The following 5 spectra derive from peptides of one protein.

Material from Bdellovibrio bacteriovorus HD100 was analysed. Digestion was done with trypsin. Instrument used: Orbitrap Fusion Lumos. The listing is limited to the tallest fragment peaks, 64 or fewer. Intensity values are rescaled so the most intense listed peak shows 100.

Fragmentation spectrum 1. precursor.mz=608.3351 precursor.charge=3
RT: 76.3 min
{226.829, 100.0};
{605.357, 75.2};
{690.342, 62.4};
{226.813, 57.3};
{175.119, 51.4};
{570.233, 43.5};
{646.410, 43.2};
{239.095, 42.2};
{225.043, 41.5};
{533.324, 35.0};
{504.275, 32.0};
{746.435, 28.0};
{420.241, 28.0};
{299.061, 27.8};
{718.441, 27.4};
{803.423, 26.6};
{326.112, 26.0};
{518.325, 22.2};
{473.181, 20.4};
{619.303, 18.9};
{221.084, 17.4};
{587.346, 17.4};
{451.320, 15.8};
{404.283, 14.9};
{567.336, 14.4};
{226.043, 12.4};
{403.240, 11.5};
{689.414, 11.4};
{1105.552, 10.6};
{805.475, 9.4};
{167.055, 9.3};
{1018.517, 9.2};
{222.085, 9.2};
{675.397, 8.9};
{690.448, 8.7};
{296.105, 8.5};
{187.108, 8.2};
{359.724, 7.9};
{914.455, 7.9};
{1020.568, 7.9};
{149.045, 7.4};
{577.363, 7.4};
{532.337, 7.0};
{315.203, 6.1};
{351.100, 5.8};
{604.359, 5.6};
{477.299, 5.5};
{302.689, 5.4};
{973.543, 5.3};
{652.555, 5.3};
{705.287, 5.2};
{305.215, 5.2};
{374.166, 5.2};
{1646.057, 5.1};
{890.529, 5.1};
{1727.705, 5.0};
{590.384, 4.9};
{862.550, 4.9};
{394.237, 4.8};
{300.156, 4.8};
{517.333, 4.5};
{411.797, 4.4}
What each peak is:
175.12 → y1+ +R
504.28 → y4+ +LTD
619.30 → y5+ +D
690.34 → y6+ +A
803.42 → y7+ +I
1018.52 → y9+ +SQ
1105.55 → y10+ +S
404.28 → b1+ +(tmtpro)-V
518.33 → b2+ +N
605.36 → b3+ +S
718.44 → b4+ +L
805.48 → b5+ +S
1020.57 → b7+ +SQ
374.17 → y3-NH3+
914.46 → y8-NH3+
587.35 → b3-H2O+
577.36 → a3+
690.45 → a4+
300.16 → internal-IAD
305.22 → cleaved tag
Top candidate: (tmtpro)-VNSLSSQIADLTDR 99%

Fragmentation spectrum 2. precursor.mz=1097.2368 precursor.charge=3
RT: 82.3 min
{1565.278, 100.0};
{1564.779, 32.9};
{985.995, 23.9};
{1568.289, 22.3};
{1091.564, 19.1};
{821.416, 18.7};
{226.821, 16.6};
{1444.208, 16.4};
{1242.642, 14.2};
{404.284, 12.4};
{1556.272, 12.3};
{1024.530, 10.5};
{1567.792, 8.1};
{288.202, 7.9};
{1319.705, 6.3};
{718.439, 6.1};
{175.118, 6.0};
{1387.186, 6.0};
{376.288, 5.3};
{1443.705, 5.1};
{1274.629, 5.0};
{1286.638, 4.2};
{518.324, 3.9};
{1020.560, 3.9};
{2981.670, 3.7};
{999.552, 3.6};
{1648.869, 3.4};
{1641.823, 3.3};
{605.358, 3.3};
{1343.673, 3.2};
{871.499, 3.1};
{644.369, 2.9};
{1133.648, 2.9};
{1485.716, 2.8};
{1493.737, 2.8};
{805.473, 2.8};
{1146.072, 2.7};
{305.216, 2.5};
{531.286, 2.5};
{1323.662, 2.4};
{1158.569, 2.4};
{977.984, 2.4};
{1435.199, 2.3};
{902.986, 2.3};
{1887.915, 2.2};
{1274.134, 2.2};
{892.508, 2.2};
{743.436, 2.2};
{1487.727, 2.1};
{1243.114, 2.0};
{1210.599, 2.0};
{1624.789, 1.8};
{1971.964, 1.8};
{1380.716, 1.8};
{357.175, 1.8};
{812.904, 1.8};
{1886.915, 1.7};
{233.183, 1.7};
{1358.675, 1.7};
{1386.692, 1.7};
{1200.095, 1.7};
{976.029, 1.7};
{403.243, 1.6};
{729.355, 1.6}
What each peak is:
175.12 → y1+ +R
288.20 → y2+ +L
531.29 → y4+ +NE
644.37 → y5+ +L
743.44 → y6+ +V
871.50 → y7+ +Q
999.55 → y8+ +Q
1242.64 → y10+ +NE
1485.72 → y12+ +QD
1641.82 → y13+ +R
821.42 → y13++
986.00 → y16++ +LTD
1243.11 → y21++
1286.64 → y22++ +S
1386.69 → y24++ +SL
1443.71 → y25++ +N
404.28 → b1+ +(tmtpro)-V
518.32 → b2+ +N
605.36 → b3+ +S
718.44 → b4+ +L
805.47 → b5+ +S
892.51 → b6+ +S
1020.56 → b7+ +Q
1133.65 → b8+ +I
1319.71 → b10+ +AD
1648.87 → b13+ +LTD
902.99 → b14++ +R
1024.53 → b16++ +QD
1146.07 → b18++ +NE
1274.13 → b20++ +QQ
1323.66 → b21++ +V
1624.79 → y13-NH3+
812.90 → y13-NH3++
1435.20 → y25-NH3++
376.29 → a1+
1091.56 → prec-NH3+++
357.18 → internal-LNE
305.22 → cleaved tag
1274.63 → b20++ 13C
1444.21 → y25++ 13C
Top candidate: (tmtpro)-VNSLSSQIADLTDRQDNEQQVLNELR 99%

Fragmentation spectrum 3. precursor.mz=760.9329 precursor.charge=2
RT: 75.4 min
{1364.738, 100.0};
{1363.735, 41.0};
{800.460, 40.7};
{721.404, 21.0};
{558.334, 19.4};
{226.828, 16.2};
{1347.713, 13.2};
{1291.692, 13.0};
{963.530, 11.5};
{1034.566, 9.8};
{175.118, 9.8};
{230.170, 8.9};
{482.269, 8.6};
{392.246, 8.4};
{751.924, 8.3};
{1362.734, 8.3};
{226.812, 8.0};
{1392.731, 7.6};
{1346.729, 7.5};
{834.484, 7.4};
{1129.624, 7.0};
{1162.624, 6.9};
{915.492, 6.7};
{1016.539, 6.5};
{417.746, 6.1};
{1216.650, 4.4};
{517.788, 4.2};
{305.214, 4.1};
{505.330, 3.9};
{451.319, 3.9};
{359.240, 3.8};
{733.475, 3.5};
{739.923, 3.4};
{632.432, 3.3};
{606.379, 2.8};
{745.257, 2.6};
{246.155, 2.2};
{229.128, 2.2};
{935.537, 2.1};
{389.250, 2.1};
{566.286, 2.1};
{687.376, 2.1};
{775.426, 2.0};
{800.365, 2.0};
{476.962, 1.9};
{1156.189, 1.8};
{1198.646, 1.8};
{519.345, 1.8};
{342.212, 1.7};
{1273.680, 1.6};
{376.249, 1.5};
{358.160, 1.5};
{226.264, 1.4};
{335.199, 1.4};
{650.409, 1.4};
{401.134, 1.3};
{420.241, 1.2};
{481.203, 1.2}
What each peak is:
175.12 → y1+ +R
246.16 → y2+ +A
359.24 → y3+ +L
558.33 → y5+ +AQ
687.38 → y6+ +E
800.46 → y7+ +L
915.49 → y8+ +D
1016.54 → y9+ +T
1129.62 → y10+ +L
392.25 → b1+ +(tmtpro)-S
505.33 → b2+ +L
606.38 → b3+ +T
721.40 → b4+ +D
834.48 → b5+ +L
963.53 → b6+ +E
1034.57 → b7+ +A
1162.62 → b8+ +Q
229.13 → y2-NH3+
342.21 → y3-NH3+
935.54 → a6+
751.92 → prec-H2O++
358.16 → internal-DLE
305.21 → cleaved tag
Top candidate: (tmtpro)-SLTDLEAQLAR 99%

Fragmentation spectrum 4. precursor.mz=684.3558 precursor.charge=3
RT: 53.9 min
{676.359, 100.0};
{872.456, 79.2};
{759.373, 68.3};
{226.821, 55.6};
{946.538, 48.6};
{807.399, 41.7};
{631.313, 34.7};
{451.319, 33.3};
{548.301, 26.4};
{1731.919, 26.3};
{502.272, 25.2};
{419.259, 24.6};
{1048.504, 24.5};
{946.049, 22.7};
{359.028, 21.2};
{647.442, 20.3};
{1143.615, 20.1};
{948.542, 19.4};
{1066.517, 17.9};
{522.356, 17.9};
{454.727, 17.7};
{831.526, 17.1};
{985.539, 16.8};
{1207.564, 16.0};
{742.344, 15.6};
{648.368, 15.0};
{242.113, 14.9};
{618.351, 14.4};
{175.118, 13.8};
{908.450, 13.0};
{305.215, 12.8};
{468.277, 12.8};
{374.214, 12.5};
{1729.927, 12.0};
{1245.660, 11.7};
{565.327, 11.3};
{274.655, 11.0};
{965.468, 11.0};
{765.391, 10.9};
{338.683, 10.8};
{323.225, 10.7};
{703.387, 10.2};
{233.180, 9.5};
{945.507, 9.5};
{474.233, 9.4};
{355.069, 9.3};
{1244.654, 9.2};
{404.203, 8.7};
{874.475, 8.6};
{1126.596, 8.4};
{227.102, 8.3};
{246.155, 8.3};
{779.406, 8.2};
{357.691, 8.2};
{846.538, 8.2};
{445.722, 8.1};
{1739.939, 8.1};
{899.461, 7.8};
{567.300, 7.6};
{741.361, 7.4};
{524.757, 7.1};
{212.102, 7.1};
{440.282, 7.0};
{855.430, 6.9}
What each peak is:
175.12 → y1+ +R
246.16 → y2+ +A
374.21 → y3+ +Q
502.27 → y4+ +Q
631.31 → y5+ +E
759.37 → y6+ +Q
872.46 → y7+ +L
985.54 → y8+ +I
1143.62 → y10+ +GT
1244.65 → y11+ +T
419.26 → b1+ +(tmtpro)-N
548.30 → b2+ +E
676.36 → b3+ +Q
807.40 → b4+ +M
908.45 → b5+ +T
965.47 → b6+ +G
1066.52 → b7+ +T
741.36 → y6-H2O+
742.34 → y6-NH3+
855.43 → y7-NH3+
1126.60 → y10-NH3+
1048.50 → b7-H2O+
648.37 → a3+
779.41 → a4+
305.22 → cleaved tag
1245.66 → y11+ 13C
Top candidate: (tmtpro)-NEQMTGTILQEQQAR 99%

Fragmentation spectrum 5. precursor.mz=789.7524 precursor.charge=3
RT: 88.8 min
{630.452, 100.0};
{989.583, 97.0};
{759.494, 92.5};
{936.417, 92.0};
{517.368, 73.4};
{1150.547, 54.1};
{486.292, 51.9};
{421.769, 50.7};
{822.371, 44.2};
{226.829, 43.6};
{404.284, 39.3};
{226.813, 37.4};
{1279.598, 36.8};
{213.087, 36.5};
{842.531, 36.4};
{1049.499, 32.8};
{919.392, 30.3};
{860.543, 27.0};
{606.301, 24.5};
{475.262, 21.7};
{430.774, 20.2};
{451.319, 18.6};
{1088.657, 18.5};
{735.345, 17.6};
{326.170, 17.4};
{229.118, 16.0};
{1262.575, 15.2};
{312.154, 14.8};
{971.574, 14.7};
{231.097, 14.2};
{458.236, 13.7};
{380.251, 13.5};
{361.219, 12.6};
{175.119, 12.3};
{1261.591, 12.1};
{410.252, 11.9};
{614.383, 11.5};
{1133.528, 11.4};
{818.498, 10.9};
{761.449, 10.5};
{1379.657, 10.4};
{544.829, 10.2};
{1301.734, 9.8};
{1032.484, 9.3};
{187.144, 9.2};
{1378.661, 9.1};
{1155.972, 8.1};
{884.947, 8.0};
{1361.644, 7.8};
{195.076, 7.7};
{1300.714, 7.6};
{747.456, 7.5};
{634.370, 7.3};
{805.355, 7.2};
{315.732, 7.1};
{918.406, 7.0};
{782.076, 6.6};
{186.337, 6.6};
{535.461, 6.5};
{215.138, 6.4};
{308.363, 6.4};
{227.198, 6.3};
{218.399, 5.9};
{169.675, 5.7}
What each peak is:
175.12 → y1+ +R
361.22 → y3+ +SV
475.26 → y4+ +N
606.30 → y5+ +M
735.35 → y6+ +E
822.37 → y7+ +S
936.42 → y8+ +N
1049.50 → y9+ +L
1150.55 → y10+ +T
1279.60 → y11+ +E
1378.66 → y12+ +V
404.28 → b1+ +(tmtpro)-V
517.37 → b2+ +L
630.45 → b3+ +L
759.49 → b4+ +E
860.54 → b5+ +T
989.58 → b6+ +E
1088.66 → b7+ +V
458.24 → y4-NH3+
805.36 → y7-NH3+
918.41 → y8-H2O+
919.39 → y8-NH3+
1032.48 → y9-NH3+
1133.53 → y10-NH3+
1261.59 → y11-H2O+
1262.58 → y11-NH3+
1361.64 → y12-NH3+
842.53 → b5-H2O+
971.57 → b6-H2O+
1300.71 → b9-H2O+
187.14 → internal-TL-CO
213.09 → internal-ET-H2O
215.14 → internal-TL
229.12 → internal-EV
231.10 → internal-ET
1379.66 → y12+ 13C
Top candidate: (tmtpro)-VLLETEVETLNSEMNSVR 99%

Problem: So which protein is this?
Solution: Chromosome partition protein Smc (smc, Q6MNS9).

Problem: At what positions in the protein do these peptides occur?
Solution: NEQMTGTILQEQQAR (320-334), VNSLSSQIADLTDR (405-418), VNSLSSQIADLTDRQDNEQQVLNELR (405-430), VLLETEVETLNSEMNSVR (797-814), SLTDLEAQLAR (851-861).

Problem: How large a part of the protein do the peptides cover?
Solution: Of the 1195 residues in the protein, the peptides cover 70, or 6%.